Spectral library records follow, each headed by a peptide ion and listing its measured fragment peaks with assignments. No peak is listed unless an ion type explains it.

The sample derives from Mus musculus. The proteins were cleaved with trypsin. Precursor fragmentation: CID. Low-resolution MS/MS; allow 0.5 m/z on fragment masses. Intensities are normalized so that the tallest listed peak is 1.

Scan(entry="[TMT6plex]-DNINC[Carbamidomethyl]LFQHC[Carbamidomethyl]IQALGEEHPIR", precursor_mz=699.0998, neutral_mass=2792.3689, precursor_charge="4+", peaks=[
    (385.3,0.23,"y3"),
    (419.3,0.10,"y7^2"),
    (504.4,0.14,"y4-18"),
    (522.3,0.31,"y4"),
    (632.2,0.22,"y11^2"),
    (651.4,0.10,"y5"),
    (686.5,0.12,"b4 or b9^2"),
    (766.5,0.15,"b10^2"),
    (780.6,0.25,"y6 or y13^2"),
    (822.8,0.16,"b11^2"),
    (837.3,0.39,"y7"),
    (838.3,0.19,"y7 iso1"),
    (887.1,0.38,"b12^2"),
    (918.0,0.16,"y15^2"),
    (922.8,1.00,"b13^2"),
    (950.4,0.11,"y8"),
    (978.9,0.11,"b14^2"),
    (1071.9,0.11,"b16^2"),
    (1136.5,0.09,"b17^2")
])
ID confidence: high, 99%

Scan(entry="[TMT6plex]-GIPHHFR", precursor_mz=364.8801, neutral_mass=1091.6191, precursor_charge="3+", peaks=[
    (110.2,0.17,"immonium H"),
    (175.2,0.06,"y1"),
    (230.3,0.78,"y3^2"),
    (317.9,0.40,"b4^2"),
    (322.3,0.32,"y2"),
    (347.2,0.37,"y5^2"),
    (359.1,0.67,"precursor-18^3"),
    (372.3,0.13,"a2"),
    (386.3,0.15,"b5^2"),
    (400.3,0.62,"b2"),
    (401.4,0.07,"b2 iso1"),
    (459.3,1.00,"y3"),
    (460.3,0.15,"y3 iso1"),
    (497.3,0.23,"b3"),
    (596.2,0.12,"y4"),
    (634.3,0.38,"b4"),
    (635.4,0.04,"b4 iso1")
])
ID confidence: high, 99%

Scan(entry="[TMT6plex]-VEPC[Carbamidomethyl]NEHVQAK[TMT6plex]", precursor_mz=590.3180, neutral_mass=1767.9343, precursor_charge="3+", peaks=[
    (376.2,0.10,"y1"),
    (406.2,0.12,"y5^2 or b5-18^2"),
    (447.2,0.19,"y2"),
    (448.2,0.02,"y2 iso1"),
    (458.2,0.12,"b2"),
    (459.3,0.01,"b2 iso1"),
    (537.1,0.04,"b3-18"),
    (539.3,0.03,"b7-18^2"),
    (548.2,1.00,"b7^2"),
    (557.1,0.04,"y3-18"),
    (558.3,0.12,"y3-17"),
    (575.2,0.60,"y3"),
    (576.1,0.08,"y3 iso1"),
    (584.4,0.46,"precursor-18^3"),
    (597.8,0.19,"b8^2"),
    (656.2,0.15,"y9^2 or y4-18"),
    (661.7,0.20,"b9^2"),
    (674.1,0.30,"y4"),
    (675.1,0.05,"y4 iso1"),
    (697.2,0.11,"b10^2 or b4-18"),
    (711.7,0.05,"y10-18^2"),
    (715.2,0.03,"b4"),
    (720.7,0.03,"y10^2"),
    (829.1,0.04,"b5"),
    (830.2,0.01,"b5 iso1"),
    (958.1,0.20,"b6"),
    (959.1,0.05,"b6 iso1")
])
ID confidence: high, 99%

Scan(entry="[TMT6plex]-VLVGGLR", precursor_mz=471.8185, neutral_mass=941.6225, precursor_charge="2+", peaks=[
    (158.0,0.16,"y1-17"),
    (175.1,0.35,"y1"),
    (301.2,0.26,"a1"),
    (329.2,0.51,"b1"),
    (402.2,0.14,"y4"),
    (442.4,0.39,"b2"),
    (443.4,0.09,"b2 iso1"),
    (462.8,0.83,"precursor-18^2"),
    (501.2,0.17,"y5"),
    (541.2,0.40,"b3"),
    (598.3,0.22,"b4"),
    (614.3,0.71,"y6"),
    (615.3,0.15,"y6 iso1"),
    (655.3,1.00,"b5"),
    (656.2,0.09,"b5 iso1"),
    (768.3,0.75,"b6"),
    (769.3,0.12,"b6 iso1")
])
ID confidence: high, 99%